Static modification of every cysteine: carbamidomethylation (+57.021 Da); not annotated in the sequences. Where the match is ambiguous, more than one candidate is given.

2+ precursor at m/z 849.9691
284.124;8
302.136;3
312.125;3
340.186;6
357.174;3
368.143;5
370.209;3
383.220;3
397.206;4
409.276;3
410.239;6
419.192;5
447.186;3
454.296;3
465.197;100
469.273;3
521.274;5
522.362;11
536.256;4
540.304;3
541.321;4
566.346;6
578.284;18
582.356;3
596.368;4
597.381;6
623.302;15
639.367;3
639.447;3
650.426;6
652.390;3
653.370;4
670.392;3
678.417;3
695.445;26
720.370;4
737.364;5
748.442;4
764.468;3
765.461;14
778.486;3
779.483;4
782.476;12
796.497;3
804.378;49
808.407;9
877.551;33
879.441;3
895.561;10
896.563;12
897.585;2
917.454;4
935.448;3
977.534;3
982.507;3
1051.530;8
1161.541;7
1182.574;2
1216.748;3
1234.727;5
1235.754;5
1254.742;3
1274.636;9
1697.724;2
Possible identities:
#1 LLLQQVSLPELPGEY - 0.99
Elemental formula: C79H127N17O24 | Explained intensity: 64% | Bond coverage: 7 of 14 | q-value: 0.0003 | Source protein: Alpha-2-macroglobulin (A2M, P01023) | Location: 1298-1312 | Observed mass: 1697.924 Da | Specificity: one end was not made by the enzyme | Order not shown by the fragments: L1-Q5, P9-E10, G13-Y15
Peak annotations: 284.12 (internal PGE) | 340.19 (internal LPE) | 368.14 (y3) | 370.21 (internal LQQ) | 397.21 (internal ELPG) | 447.19 (y4-H2O) | 465.20 (y4) | 469.27 (internal LQQV) | 578.28 (y5) | 596.37 (b5) | 623.30 (internal PELPGE) | 678.42 (b6-NH3) | 695.45 (b6) | 764.47 (b7-H2O) | 765.46 (b7-NH3) | 782.48 (b7) | 804.38 (y7) | 877.55 (b8-H2O) | 895.56 (b8) | 917.45 (y8) | 1216.75 (b11-H2O) | 1234.73 (b11)

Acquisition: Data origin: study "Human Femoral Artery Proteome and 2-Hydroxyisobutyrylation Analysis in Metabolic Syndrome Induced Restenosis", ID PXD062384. Sample from Homo sapiens. Tissue ground in liquid nitrogen, lysed in Triton X-100 buffer with protease inhibitors, acetone precipitated, trypsin digested, reduced and alkylated, desalted on Strata X SPE; Khib peptide enrichment for the modification analysis; timsTOF Pro LC-MS/MS. Protease used: trypsin. Source instrument: timsTOF Pro. Note that fragments of known charge are reported as if singly charged.